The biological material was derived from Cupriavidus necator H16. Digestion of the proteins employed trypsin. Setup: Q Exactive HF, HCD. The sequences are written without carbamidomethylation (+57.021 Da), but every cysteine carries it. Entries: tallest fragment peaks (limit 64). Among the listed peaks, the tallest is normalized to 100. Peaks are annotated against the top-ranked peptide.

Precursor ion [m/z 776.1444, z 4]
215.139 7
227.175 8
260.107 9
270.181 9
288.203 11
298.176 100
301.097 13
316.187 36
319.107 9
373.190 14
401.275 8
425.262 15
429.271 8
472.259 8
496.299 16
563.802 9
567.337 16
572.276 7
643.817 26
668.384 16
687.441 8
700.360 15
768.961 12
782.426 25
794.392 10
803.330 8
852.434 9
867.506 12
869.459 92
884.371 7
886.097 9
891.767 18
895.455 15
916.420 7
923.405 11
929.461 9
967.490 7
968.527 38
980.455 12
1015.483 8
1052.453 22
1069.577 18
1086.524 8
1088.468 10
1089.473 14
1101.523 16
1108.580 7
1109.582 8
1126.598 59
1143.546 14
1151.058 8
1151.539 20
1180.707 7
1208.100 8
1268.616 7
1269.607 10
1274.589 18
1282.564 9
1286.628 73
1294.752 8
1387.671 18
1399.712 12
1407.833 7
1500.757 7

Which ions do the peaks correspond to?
[(215.139, "internal TL"), (227.175, "internal LI"), (260.107, "internal GAM"), (288.203, "y2"), (298.176, "b3-H2O"), (301.097, "internal CGT-H2O"), (316.187, "b3"), (319.107, "internal CGT"), (373.190, "internal IGAM"), (401.275, "a4"), (425.262, "y3"), (429.271, "b4"), (496.299, "y4"), (563.802, "y11++"), (567.337, "y5"), (643.817, "y12++"), (668.384, "y6"), (700.360, "y13++"), (782.426, "y7"), (794.392, "y15++"), (852.434, "y8-NH3"), (869.459, "y8"), (891.767, "y26+++"), (929.461, "y27+++"), (968.527, "y9"), (980.455, "y19++"), (1069.577, "y10"), (1101.523, "y21++"), (1108.580, "y11-H2O"), (1109.582, "y11-H2O isotope"), (1126.598, "y11"), (1151.058, "y22++"), (1268.616, "y12-H2O"), (1269.607, "y12-NH3"), (1286.628, "y12"), (1399.712, "y13"), (1500.757, "y29++")]

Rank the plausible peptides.
TTLIGAMLVNKGEADGMICGTVSNTAAHLR
Confidence: almost certain, 99%

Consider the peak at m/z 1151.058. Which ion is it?
The signal at m/z 1151.058 is annotated y22++: the last 22 residues (VNKGEADGMICGTVSNTAAHLR), charge 2+.